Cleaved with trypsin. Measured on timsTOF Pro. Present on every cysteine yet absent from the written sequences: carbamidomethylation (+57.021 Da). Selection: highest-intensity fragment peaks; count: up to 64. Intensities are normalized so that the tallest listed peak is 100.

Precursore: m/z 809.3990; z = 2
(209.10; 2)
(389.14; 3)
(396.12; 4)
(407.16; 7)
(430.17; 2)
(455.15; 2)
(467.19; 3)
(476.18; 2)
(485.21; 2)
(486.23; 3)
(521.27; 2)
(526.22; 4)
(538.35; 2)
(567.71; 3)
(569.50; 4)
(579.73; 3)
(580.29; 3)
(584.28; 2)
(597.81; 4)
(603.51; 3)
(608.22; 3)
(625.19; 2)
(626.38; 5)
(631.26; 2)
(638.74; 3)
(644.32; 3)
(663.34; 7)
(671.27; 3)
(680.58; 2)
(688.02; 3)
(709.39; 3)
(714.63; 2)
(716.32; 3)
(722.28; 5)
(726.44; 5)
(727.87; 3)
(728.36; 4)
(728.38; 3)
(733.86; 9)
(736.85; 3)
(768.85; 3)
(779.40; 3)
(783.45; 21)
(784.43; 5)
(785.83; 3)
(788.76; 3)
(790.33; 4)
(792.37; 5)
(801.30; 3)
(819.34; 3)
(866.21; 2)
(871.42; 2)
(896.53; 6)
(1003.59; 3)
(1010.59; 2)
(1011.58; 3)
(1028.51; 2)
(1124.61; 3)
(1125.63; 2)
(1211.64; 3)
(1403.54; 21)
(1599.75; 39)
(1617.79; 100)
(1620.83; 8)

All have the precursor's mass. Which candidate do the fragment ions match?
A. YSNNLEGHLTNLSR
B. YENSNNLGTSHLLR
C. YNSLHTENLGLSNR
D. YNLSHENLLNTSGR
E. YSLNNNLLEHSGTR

Chosen: B (YENSNNLGTSHLLR). Matching b and y ions: 1 for A, 12 for B, 1 for C, 2 for D and 1 for E.

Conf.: near certain
Peak annotations:
389.14	b3-18
407.16	b3
430.17	int(NSNN)
476.18	b4-18
538.35	y4
597.81	y11-17^2
608.22	b5
663.34	y12^2
709.39	y6-17
722.28	b6
726.44	y6
727.87	y13^2
783.45	y7
896.53	y8
1010.59	y9
1124.61	y10
1211.64	y11
1617.79	parent